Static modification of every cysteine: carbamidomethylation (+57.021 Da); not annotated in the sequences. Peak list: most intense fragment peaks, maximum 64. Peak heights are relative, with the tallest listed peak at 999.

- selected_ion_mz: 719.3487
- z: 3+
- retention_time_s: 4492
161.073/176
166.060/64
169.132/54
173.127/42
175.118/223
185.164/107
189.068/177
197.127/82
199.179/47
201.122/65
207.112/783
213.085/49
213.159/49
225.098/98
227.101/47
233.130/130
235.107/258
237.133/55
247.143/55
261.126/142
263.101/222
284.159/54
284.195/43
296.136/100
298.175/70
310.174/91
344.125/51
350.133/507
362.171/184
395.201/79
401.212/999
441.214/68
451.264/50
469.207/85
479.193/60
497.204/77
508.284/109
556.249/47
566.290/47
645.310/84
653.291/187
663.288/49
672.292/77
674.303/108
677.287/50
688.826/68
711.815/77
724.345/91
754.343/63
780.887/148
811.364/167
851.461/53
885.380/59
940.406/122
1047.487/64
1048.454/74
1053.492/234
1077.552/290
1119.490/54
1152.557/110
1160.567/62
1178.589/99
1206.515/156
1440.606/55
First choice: SFDFVIASHVLEHSADPER
Match confidence: 0.99
Could also be: nothing close
Modifications: none
Elemental formula: C96H142N26O31
Monoisotopic mass: 2155.0334 Da
Precursor mass error: -4.2 ppm
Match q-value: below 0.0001
From protein: Methyltransferase type 11 domain-containing protein (NITMOv2_3505, A0A0K2GH13)
Species: Nitrospira moscoviensis
Observed mass: 2155.024 Da
Stretches of unproven order: S1-F2, S14-D16, P17-E18
Peak identities: y1 175.118; y3 401.212; y6 674.303; y7 811.364; y8 940.406; y9 1053.492; y10 1152.557; y11^2+ 645.310; y12^2+ 688.826; y13^2+ 724.345; y14^2+ 780.887; b2 235.107; b3 350.133; b4 497.204; b4-18 479.193; a2 207.112; a4 469.207; int. VI-28 185.164; int. DP 213.085; int. VI 213.159; int. SH 225.098; int. PE 227.101; int. HV 237.133; int. FV 247.143; int. FD 263.101; int. VIA 284.195; int. ASH 296.136; int. DFV 362.171; int. ASHV 395.201
Further peaks fit a co-eluting peptide: GMLSTLDPHSAYMTPDMYK, charge 3, m/z 719.99; its peaks: b2 189.068; y2 310.174; y3 441.214; y5 653.291; y6 754.343; y7 885.380; y10 1206.515

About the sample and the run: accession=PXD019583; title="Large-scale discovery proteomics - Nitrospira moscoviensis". Species: Nitrospira moscoviensis. Experimental condition: run type: fraction series; strain: M-1; genome: NZ_CP011801.1; material: cells; medium: NOB mineral salts medium with nitrite; setting: membrane bioreactor, steady state; extract: soluble protein fraction, high pH reversed-phase fractionated; fraction: high pH fraction 6. Enzyme: trypsin. Acquisition instrument: Q Exactive.